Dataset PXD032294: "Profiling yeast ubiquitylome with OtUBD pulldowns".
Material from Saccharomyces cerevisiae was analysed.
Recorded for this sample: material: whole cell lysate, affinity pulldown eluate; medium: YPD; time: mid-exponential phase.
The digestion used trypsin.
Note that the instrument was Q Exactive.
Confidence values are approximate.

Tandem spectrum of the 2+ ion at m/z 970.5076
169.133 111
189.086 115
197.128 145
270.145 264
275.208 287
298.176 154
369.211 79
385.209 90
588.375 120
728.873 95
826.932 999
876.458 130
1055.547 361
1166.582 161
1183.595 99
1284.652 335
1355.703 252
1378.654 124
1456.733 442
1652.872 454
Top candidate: TSVPVTATQGSGHEDVVKK
Confidence in the match: firm
Mods: none | Formula: C82H138N24O30 | Calculated monoisotopic mass: 1939.0011 Da | Explained intensity: 97% | Source protein: Uncharacterized protein YHR097C (YHR097C, P38809) | Location: 328-346 | Species: Saccharomyces cerevisiae | Observed mass: 1939.001 Da | Order not fixed by the main ion series: T1-S2, G10-E14, D15-V17
Peak annotations:
169.133 111 internal-VP-CO
189.086 115 b2
197.128 145 internal-VP
270.145 264 b3-H2O
275.208 287 y2
298.176 154 internal-PVT
369.211 79 internal-PVTA
385.209 90 b4
588.375 120 y5
728.873 95 y14²⁺
826.932 999 y16²⁺
876.458 130 y17²⁺
1055.547 361 y10
1166.582 161 y11-NH3
1183.595 99 y11
1284.652 335 y12
1355.703 252 y13
1378.654 124 ?
1456.733 442 y14
1652.872 454 y16